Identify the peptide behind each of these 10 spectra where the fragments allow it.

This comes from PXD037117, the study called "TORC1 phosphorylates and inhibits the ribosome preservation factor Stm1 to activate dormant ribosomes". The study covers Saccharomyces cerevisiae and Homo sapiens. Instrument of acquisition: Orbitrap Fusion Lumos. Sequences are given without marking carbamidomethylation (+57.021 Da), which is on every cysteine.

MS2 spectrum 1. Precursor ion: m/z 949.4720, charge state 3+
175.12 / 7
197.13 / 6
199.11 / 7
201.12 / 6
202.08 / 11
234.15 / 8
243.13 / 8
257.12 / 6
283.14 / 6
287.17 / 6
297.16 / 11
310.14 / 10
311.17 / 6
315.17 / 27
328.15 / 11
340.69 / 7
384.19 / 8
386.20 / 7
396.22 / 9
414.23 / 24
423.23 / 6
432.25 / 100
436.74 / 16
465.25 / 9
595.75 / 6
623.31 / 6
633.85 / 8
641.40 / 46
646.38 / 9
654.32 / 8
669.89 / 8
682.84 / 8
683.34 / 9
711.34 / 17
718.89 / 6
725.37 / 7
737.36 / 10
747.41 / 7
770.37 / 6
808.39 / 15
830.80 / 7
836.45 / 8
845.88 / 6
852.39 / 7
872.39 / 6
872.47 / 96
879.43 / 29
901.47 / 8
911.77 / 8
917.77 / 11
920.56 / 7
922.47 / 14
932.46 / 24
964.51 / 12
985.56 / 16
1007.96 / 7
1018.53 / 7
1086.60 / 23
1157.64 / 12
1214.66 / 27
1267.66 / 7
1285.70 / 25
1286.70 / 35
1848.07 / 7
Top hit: NSLVKVPT(ph)VGS(ph)YGVAGATLPETIPTSK [90%]; alternatively NSLVKVPT(ph)VGSY(ph)GVAGATLPETIPTSK [5%]
Same sequence; the site is what is uncertain.
Peak assignments (top candidate):
- 432.25: y4
- 872.47: y8
- 641.40: b6
- 1286.70: y13 isotope
- 1214.66: y12
- 315.17: b3
- 1285.70: y13
- 414.23: b4
- 1086.60: y10
- 985.56: y9
- 436.74: y8++
- 1157.64: y11
- 202.08: b2
- 328.15: int(PET)
- 297.16: b3-H2O
- 310.14: int(PET-H2O)
- 683.34: b13-H3PO4++ isotope
- 646.38: y6
- 396.22: b4-H2O
- 682.84: b13-H3PO4++
- 234.15: y2
- 654.32: b12-H3PO4++
- 920.56: b9-H3PO4
- 1018.53: b9
- 199.11: int(PT)
- 201.12: int(SL)
- 197.13: int(VP)
- 287.17: a3
- 872.39: b17-NH3++

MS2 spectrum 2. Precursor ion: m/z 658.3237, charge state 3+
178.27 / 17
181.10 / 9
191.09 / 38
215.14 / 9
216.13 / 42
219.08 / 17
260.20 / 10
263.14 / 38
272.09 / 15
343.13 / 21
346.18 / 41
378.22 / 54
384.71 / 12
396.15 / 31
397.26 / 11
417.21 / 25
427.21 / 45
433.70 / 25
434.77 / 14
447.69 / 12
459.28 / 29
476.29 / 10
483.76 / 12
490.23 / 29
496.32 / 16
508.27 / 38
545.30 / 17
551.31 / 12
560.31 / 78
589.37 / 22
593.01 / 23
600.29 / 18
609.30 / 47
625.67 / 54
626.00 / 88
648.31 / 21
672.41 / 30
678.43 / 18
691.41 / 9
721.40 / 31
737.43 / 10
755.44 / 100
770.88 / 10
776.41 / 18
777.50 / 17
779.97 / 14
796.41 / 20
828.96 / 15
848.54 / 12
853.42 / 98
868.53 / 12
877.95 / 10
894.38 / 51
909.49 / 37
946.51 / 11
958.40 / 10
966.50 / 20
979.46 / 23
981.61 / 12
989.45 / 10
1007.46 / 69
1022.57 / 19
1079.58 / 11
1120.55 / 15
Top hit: SMSKPS(ph)PVLLPLKSNS(ph)K [80%]; alternatively SMSKPS(ph)PVLLPLKS(ph)NSK [15%]
Same sequence; the site is what is uncertain.
Peak assignments (top candidate):
- 755.44: y7-H3PO4
- 853.42: y7
- 626.00: prec-H3PO4+++ isotope
- 560.31: b11-H3PO4++
- 1007.46: b9
- 625.67: prec-H3PO4+++
- 378.22: y7-H3PO4++
- 894.38: b8
- 609.30: b11++
- 427.21: y7++
- 216.13: y2-H3PO4
- 191.09: a2
- 909.49: b9-H3PO4
- 417.21: y4-H3PO4
- 979.46: a9
- 589.37: y11-H3PO4++
- 966.50: y8
- 796.41: b8-H3PO4
- 1022.57: b10-H3PO4
- 600.29: b6-H3PO4
- 219.08: b2
- 545.30: y5-H3PO4
- 1120.55: b10
- 828.96: y15-H3PO4++
- 434.77: y8-H3PO4++
- 868.53: y8-H3PO4
- 483.76: y8++
- 981.61: y9-H3PO4
- 447.69: b8++
- 1079.58: y9
- 877.95: y15++
- 989.45: b9-H2O

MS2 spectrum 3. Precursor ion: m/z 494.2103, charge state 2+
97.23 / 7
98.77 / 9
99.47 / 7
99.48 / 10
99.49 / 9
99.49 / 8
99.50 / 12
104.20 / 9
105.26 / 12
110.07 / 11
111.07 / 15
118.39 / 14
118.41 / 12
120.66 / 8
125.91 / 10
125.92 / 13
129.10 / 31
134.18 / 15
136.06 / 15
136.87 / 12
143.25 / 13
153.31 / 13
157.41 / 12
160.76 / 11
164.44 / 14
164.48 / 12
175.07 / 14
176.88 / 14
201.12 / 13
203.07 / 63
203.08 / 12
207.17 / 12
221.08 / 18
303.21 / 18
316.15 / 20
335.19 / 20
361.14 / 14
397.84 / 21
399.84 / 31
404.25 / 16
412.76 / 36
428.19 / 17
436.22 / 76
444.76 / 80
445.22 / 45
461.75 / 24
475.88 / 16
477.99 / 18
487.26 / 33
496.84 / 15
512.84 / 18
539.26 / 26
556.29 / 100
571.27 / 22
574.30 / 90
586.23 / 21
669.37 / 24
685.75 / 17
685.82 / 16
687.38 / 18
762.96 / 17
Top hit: SDLSS(ph)DRK [95%]
Peak assignments:
- 574.30: y5-H3PO4
- 203.07: b2
- 445.22: prec-H3PO4++
- 487.26: y4-H3PO4
- 129.10: y1-H2O
- 316.15: b3
- 303.21: y2
- 687.38: y6-H3PO4
- 175.07: a2

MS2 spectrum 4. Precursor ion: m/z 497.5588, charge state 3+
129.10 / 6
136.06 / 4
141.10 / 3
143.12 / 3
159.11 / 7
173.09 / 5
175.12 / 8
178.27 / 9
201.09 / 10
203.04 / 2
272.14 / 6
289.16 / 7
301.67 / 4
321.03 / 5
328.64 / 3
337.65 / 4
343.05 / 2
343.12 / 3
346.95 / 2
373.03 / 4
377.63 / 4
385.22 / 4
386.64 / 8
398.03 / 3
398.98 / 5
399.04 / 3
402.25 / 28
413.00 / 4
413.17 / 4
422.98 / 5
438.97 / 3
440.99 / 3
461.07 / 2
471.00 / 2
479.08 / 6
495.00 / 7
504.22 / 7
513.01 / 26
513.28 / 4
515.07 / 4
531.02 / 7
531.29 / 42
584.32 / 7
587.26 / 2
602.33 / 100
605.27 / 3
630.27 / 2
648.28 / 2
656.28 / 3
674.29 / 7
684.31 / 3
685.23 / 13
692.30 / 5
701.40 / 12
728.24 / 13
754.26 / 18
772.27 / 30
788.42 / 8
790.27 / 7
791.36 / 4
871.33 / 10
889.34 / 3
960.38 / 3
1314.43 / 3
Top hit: DRS(ph)YTSVAELNR [99%]
Peak assignments:
- 602.33: y5
- 531.29: y4
- 772.27: b6-H2O
- 402.25: y3
- 685.23: b5-H2O
- 701.40: y6
- 201.09: int(AE)
- 871.33: b7-H2O
- 386.64: b6-H2O++
- 175.12: y1
- 788.42: y7
- 790.27: b6
- 289.16: y2
- 504.22: b4-H3PO4
- 584.32: y5-H2O
- 272.14: b2
- 692.30: b6-H3PO4
- 173.09: int(AE-CO)
- 301.67: y5++
- 385.22: y3-NH3
- 513.28: y4-H2O
- 791.36: b7-H3PO4
- 960.38: b8
- 889.34: b7
- 343.12: b5-H2O++
- 605.27: b5-H3PO4

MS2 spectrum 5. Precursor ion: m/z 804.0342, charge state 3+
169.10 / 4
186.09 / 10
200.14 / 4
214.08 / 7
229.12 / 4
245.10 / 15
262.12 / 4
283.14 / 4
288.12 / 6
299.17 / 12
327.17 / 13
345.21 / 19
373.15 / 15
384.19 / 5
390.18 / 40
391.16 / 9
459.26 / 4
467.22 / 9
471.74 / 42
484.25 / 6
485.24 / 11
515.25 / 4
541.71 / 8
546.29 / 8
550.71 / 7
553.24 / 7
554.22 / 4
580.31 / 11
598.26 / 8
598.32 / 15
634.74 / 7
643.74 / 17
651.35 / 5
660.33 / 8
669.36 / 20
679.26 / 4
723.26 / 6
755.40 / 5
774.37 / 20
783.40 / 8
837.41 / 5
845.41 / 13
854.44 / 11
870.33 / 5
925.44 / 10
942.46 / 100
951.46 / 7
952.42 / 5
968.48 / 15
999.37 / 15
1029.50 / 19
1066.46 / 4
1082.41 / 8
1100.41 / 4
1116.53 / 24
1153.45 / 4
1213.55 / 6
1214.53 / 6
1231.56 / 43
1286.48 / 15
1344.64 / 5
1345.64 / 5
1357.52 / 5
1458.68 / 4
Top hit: S(ph)GSIGTLANANIDSSPANNSNPTK [50%]; alternatively SGS(ph)IGTLANANIDSSPANNSNPTK [30%]; alternatively SGSIGT(ph)LANANIDSSPANNSNPTK [20%]
Same sequence; the site is what is uncertain.
Peak assignments (top candidate):
- 942.46: y9
- 1231.56: y12
- 471.74: y9++
- 1116.53: y11
- 669.36: b8-H3PO4
- 774.37: y7
- 1029.50: y10
- 345.21: y3
- 968.48: b11-H3PO4
- 598.32: b7-H3PO4
- 327.17: b4-H3PO4
- 845.41: y8
- 299.17: int(LAN)
- 485.24: b6-H3PO4
- 854.44: b10-H3PO4
- 925.44: y9-NH3
- 186.09: int(AN)
- 546.29: y5
- 598.26: int(PANNSN)
- 783.40: b9-H3PO4
- 660.33: y6
- 214.08: b3-H3PO4
- 1213.55: y12-H2O
- 1214.53: y12-NH3
- 1345.64: y13 isotope
- 1344.64: y13
- 952.42: b10
- 384.19: b5-H3PO4
- 1066.46: b11
- 515.25: y10++
- 169.10: int(PA)
- 229.12: int(ID)
- 1458.68: y14
- 283.14: int(PAN)
- 459.26: y4

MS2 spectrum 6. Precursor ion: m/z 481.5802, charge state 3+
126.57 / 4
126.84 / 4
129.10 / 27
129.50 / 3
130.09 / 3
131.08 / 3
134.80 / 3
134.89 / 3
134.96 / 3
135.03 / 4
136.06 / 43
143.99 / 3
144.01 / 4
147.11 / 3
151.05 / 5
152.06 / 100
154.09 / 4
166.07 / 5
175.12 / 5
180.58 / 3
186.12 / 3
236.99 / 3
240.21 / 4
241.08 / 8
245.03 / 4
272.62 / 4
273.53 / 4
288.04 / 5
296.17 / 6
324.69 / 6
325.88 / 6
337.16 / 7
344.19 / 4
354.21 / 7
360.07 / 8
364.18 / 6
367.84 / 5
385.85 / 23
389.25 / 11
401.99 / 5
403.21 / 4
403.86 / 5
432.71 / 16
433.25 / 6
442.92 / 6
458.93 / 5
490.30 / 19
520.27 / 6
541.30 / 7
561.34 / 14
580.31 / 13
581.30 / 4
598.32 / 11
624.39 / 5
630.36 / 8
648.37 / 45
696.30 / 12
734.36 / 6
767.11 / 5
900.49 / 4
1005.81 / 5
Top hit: KETS(ph)IGVSATGGKK [75%]; alternatively KET(ph)SIGVSATGGKK [25%]
Same sequence; the site is what is uncertain.
Peak assignments (top candidate):
- 648.37: y7
- 129.10: y1-H2O
- 490.30: y5
- 561.34: y6
- 696.30: b6
- 389.25: y4
- 598.32: b6-H3PO4
- 630.36: y7-H2O
- 541.30: b5-H3PO4
- 324.69: y7++
- 344.19: int(TGGK)
- 130.09: y1-NH3
- 147.11: y1

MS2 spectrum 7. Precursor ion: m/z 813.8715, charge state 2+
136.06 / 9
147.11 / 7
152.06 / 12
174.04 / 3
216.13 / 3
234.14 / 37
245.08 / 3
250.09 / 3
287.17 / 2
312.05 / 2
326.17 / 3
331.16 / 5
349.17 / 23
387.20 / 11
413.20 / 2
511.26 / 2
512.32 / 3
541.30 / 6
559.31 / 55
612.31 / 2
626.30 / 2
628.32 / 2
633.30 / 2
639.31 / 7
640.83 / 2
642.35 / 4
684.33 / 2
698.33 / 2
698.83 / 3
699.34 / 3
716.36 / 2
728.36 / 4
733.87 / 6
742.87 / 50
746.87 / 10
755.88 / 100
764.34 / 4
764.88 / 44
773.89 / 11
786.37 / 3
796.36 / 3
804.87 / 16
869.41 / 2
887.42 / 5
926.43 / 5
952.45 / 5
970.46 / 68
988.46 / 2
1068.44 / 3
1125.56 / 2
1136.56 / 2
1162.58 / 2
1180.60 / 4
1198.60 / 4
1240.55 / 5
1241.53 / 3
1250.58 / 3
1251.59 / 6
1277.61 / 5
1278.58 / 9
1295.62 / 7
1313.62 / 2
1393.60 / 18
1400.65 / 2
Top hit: TERPQSSTT(ph)PIDSK [99%]
Peak assignments:
- 970.46: b9-H3PO4
- 559.31: y5
- 764.88: prec-H3PO4++
- 234.14: y2
- 349.17: y3
- 1393.60: b12
- 804.87: prec-H2O++
- 387.20: b3
- 1278.58: b11
- 1295.62: b12-H3PO4
- 147.11: y1
- 541.30: y5-H2O
- 1240.55: y11
- 331.16: y3-H2O
- 887.42: b8
- 642.35: y6-H3PO4
- 1180.60: b11-H3PO4
- 786.37: b7
- 216.13: y2-H2O
- 326.17: int(PID)
- 1068.44: b9
- 698.83: y12++
- 1241.53: y11 isotope
- 1250.58: a11
- 699.34: b6
- 511.26: int(ERPQ)
- 413.20: int(PIDS)
- 869.41: b8-H2O
- 612.31: b5

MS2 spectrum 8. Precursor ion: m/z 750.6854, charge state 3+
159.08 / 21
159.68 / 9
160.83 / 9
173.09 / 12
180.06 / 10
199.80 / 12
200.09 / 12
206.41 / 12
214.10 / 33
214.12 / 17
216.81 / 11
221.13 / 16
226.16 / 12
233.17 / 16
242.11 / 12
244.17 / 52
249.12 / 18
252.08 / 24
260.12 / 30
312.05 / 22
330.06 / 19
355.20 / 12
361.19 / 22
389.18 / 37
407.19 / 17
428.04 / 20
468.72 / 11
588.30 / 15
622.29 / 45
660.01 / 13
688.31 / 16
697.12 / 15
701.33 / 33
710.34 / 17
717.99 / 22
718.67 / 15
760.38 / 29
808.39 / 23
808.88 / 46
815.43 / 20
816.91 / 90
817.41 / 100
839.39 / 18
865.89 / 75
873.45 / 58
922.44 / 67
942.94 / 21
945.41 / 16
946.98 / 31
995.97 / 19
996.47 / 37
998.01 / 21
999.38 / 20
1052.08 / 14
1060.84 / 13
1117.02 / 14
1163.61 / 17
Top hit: TGTFINSQGT(ph)GYKQVTNEPK [45%]; alternatively TGTFINS(ph)QGTGYKQVTNEPK [45%]; alternatively TGTFINSQGTGY(ph)KQVTNEPK [5%]
Same sequence; the site is what is uncertain.
Peak assignments (top candidate):
- 817.41: y15-H3PO4++ isotope
- 816.91: y15-H3PO4++
- 865.89: y15++
- 922.44: y16++
- 873.45: y16-H3PO4++
- 244.17: y2
- 808.88: y14++
- 389.18: b4-H2O
- 996.47: y17++ isotope
- 701.33: y12++
- 946.98: y17-H3PO4++
- 260.12: b3
- 159.08: b2
- 815.43: y7
- 995.97: y17++
- 249.12: int(TF)
- 1163.61: y10
- 407.19: b4
- 221.13: int(TF-CO)
- 588.30: y5
- 226.16: y2-H2O
- 242.11: b3-H2O
- 355.20: y3-H2O

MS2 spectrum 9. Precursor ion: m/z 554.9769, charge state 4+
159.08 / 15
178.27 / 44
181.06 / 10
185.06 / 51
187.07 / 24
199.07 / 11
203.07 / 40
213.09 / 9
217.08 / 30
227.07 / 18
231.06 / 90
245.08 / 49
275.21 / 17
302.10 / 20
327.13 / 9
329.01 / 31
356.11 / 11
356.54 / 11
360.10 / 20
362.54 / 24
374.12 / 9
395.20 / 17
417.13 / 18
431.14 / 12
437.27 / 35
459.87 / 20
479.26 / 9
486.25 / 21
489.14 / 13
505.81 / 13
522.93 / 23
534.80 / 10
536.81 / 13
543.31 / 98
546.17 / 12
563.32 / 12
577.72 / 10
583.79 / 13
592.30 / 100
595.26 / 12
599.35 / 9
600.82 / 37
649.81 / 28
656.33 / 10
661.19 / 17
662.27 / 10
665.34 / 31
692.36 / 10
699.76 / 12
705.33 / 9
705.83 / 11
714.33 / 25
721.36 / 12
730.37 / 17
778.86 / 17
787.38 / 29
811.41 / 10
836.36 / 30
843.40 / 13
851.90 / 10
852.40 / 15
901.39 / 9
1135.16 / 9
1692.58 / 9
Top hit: DDADEDEEDPDT(ph)RSSGKKK [50%]; alternatively DDADEDEEDPDTRSS(ph)GKKK [25%]; alternatively DDADEDEEDPDTRS(ph)SGKKK [20%]
Same sequence; the site is what is uncertain.
Peak assignments (top candidate):
- 592.30: y10++
- 543.31: y10-H3PO4++
- 231.06: b2
- 245.08: int(DE)
- 203.07: a2
- 600.82: y11-H3PO4++
- 437.27: y8-H3PO4++
- 665.34: y12-H3PO4++
- 836.36: y14++
- 217.08: int(DE-CO)
- 787.38: y14-H3PO4++
- 649.81: y11++
- 714.33: y12++
- 187.07: int(DA)
- 486.25: y8++
- 360.10: int(DED)
- 302.10: b3
- 417.13: b4
- 227.07: int(DE-H2O)
- 778.86: y13++
- 275.21: y2
- 661.19: b6
- 395.20: y10+++
- 159.08: int(DA-CO)
- 852.40: y15-H3PO4++ isotope
- 489.14: int(DEDE)
- 546.17: b5
- 431.14: int(DADE)
- 705.83: y12-H2O++ isotope
- 356.11: int(EDE-H2O)
- 851.90: y15-H3PO4++
- 374.12: int(EDE)
- 705.33: y12-H2O++
- 213.09: int(DP)

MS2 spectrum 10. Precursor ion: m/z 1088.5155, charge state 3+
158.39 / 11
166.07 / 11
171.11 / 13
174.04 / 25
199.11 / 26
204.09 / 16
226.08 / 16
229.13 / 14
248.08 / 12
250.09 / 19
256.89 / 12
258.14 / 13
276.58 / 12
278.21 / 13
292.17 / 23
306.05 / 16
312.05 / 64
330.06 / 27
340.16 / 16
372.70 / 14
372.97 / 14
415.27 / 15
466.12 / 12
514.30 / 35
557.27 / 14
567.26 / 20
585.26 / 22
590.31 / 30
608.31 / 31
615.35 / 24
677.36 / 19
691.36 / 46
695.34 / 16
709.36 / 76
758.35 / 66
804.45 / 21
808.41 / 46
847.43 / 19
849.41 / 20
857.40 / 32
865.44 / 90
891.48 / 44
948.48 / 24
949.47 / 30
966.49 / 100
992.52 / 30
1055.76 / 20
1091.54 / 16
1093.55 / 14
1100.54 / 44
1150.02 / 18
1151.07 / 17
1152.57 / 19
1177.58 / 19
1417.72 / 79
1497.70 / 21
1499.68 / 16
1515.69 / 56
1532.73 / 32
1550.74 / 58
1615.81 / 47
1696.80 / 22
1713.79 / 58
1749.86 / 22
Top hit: none found